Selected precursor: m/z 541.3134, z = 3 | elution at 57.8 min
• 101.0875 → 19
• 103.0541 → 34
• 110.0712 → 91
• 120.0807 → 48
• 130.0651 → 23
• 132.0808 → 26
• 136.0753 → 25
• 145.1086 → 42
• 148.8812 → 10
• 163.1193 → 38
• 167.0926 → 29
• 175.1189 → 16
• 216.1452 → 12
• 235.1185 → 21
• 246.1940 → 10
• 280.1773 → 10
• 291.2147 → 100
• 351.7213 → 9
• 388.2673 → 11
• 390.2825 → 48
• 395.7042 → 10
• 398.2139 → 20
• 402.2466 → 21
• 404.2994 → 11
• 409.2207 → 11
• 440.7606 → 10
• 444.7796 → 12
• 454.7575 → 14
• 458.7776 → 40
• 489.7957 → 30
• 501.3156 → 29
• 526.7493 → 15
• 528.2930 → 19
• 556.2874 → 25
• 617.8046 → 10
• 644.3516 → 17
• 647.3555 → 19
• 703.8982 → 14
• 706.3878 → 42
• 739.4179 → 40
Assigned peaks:
- 175.1189: y1
- 706.3878: y6
- 489.7957: y7²⁺
- 647.3555: y9²⁺
- 703.8982: y10²⁺
- 216.1452: b1
- 644.3516: b4
- 458.7776: b5²⁺
- 120.0807: Imm-F
- 145.1086: intact tag
Top hit: (+144.10)-ALWEK(+144.10)PFISSR
Posterior probability: 0.99
Mods: an iTRAQ 4-plex tag on the N-terminus and an iTRAQ 4-plex tag on K5
Molecular formula: C71[13C]6H120N18[15N]2O18
Matched intensity: 27%
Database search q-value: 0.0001
Species: Homo sapiens
Residues whose order the peaks leave open: W3-E4, P6-S10

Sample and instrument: The sample was obtained from Homo sapiens. Digest: trypsin. The peptide ions were fragmented by HCD; the mass spectrometer was LTQ Orbitrap.